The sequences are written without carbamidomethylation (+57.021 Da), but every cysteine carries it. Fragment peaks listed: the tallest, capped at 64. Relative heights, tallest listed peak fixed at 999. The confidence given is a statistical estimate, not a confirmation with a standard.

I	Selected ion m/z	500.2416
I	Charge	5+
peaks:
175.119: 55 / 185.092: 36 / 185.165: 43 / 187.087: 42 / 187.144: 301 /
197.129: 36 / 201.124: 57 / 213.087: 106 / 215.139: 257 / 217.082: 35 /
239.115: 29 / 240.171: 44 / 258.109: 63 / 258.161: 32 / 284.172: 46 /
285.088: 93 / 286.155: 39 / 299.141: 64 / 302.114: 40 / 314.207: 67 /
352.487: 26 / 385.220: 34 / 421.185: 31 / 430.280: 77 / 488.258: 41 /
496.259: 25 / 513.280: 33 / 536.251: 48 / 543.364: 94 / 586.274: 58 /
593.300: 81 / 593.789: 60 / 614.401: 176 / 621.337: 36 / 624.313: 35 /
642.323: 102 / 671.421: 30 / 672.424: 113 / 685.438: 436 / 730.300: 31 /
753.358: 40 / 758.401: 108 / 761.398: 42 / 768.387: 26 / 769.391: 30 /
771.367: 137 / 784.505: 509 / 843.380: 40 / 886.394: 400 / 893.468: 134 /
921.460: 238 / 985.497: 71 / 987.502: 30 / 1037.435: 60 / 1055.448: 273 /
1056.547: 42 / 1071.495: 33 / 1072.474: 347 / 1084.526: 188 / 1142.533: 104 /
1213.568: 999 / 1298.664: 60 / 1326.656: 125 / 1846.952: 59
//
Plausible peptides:
1. AADLLHHYYEIVWDEEQTHK (prob. 99%)
Formula: C114H161N29O35; Precursor error: +0.3 ppm; Bonds covered: 14 of 19; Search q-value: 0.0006; From protein: UPF0227 protein HWQ14_18755 (HWQ14_18755, A0A7H8UI74); Organism: Enterobacter cloacae; Observed mass: 2496.172 Da
Labelled peaks: y2 284.172 | y3 385.220 | y4 513.280 | y5 642.323 | y6 771.367 | y7 886.394 | y8 1072.474 | y9²⁺ 586.274 | b3 258.109 | b6 621.337 | b7 758.401 | b8 921.460 | b9 1084.526 | b10 1213.568 | b11 1326.656 | y5-H2O 624.313 | y6-H2O 753.358 | y8-NH3 1055.448 | a8 893.468 | a11 1298.664 | internal TH 239.115 | internal VW-CO 258.161 | internal VW 286.155 | internal WD 302.114

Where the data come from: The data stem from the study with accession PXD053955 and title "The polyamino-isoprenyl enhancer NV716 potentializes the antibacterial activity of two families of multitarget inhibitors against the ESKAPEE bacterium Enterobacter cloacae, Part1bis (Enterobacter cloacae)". Sample species: Enterobacter cloacae. Sample conditions: strain: ATCC 23355; material: cell lysate; extract: streptavidin enrichment of click-labelled proteins. The proteins had been digested by trypsin. Instrument of acquisition: Q Exactive Plus. Fragment m/z values are singly charged equivalents where a charge could be assigned, and as recorded otherwise.